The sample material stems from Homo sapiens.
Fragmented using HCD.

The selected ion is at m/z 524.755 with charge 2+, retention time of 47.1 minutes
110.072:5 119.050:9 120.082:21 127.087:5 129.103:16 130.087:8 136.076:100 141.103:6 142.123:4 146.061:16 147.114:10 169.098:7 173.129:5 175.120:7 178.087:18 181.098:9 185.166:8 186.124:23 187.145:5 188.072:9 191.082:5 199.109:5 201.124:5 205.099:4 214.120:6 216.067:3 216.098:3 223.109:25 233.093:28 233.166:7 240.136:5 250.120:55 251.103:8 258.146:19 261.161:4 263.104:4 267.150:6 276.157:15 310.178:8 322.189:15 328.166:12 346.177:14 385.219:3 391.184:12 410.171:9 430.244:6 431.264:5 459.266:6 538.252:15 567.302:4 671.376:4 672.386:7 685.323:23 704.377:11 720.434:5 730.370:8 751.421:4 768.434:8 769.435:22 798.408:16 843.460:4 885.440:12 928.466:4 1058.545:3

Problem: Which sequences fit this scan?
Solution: YSIFFDEK
Assignment confidence: confident

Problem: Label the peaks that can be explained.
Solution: 120.082: imm(F) | 129.103: y1-H2O | 130.087: y1-NH3 | 136.076: imm(Y) | 147.114: y1 | 173.129: int SI-CO | 201.124: int SI | 223.109: a2 | 233.093: b2-H2O | 233.166: int IF-CO | 251.103: b2 | 258.146: y2-H2O | 261.161: int IF | 263.104: int FD | 276.157: y2 | 346.177: b3-H2O | 391.184: y3 | 410.171: int FFD | 538.252: y4 | 685.323: y5 | 798.408: y6 | 885.440: y7

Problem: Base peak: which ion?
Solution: m/z 136.076 is identified as imm(Y), representing the immonium ion of tyrosine.